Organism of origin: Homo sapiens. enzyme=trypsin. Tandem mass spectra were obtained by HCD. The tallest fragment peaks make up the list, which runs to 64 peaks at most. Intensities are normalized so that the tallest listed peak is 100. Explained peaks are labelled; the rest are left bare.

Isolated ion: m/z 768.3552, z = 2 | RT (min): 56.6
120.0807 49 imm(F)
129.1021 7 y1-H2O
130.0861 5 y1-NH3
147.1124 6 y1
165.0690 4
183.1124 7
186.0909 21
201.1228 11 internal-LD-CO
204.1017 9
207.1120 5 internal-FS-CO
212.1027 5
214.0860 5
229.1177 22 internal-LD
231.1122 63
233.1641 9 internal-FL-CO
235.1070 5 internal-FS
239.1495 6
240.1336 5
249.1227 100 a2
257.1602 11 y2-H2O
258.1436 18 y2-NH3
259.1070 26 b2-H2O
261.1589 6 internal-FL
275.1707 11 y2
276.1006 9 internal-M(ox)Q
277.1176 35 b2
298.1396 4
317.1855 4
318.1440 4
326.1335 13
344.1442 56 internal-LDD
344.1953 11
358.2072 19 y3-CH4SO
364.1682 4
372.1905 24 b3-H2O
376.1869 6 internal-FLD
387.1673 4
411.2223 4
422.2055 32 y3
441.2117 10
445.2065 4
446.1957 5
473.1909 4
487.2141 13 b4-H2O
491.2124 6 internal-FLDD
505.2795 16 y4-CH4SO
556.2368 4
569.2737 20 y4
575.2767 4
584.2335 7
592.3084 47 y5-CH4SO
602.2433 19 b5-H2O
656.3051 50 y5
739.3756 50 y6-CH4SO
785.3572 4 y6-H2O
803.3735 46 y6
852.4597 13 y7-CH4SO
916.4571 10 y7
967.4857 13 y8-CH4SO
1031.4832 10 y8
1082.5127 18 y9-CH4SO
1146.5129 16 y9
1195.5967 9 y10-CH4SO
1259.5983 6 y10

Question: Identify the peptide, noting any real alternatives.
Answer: EFLDDLFSFM(ox)QK
Confidence: very high

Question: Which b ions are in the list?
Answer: b2.

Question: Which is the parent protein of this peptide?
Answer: AT-rich interactive domain-containing protein 3A (ARID3A, Q99856), residues 243 to 254; the same sequence is also encoded elsewhere (other genes: 1).